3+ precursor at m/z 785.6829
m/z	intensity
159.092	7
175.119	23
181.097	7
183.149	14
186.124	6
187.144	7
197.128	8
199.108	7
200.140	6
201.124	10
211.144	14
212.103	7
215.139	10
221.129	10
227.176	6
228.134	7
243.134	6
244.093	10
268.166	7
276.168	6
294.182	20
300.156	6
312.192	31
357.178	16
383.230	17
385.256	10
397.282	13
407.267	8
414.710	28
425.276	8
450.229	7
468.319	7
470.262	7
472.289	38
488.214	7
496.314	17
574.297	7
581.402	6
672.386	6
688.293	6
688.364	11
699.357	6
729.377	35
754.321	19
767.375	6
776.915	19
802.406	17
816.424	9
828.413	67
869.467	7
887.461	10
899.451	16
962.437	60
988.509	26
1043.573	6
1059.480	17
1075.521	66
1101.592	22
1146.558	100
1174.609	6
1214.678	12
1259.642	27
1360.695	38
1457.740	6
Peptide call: EAPNFESFTC[+57.0215]LC[+57.0215]APGWQGQR
Confidence: very likely
Modifications: carbamidomethylation on C10 and carbamidomethylation on C12
Formula: C102H147N29O32S2
Monoisotopic mass: 2354.0208 Da
Share of listed intensity explained: 16%
Bonds covered: 5 of 19
Protein match: Neurogenic locus notch homolog protein 2 (Notch2, A0A8C2M4H1)
Position in protein: 850-869
Protein's organism: Cricetulus griseus
Residues whose order the peaks leave open: E1-E6, S7-L11, P14-Q19
Assignments:
y7: 828.41
y7(2+): 414.71
y1: 175.12
y9: 1059.48
y8: 899.45
W immonium: 159.09
y8(2+): 450.23
b6: 688.29

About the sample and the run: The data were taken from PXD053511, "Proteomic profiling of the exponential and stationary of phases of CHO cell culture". Organism: Cricetulus griseus. Sample conditions: strain: CHO-K1GS (non-antibody producing); material: cell pellet; medium: CD FortiCHO with 4 mM L-glutamine; treatment: cycloheximide before harvest; dose: 100 µg/ml for 5 min; time: 96 h (exponential phase). The protease used was trypsin. Fragment spectra were generated by HCD and measured on Orbitrap Eclipse.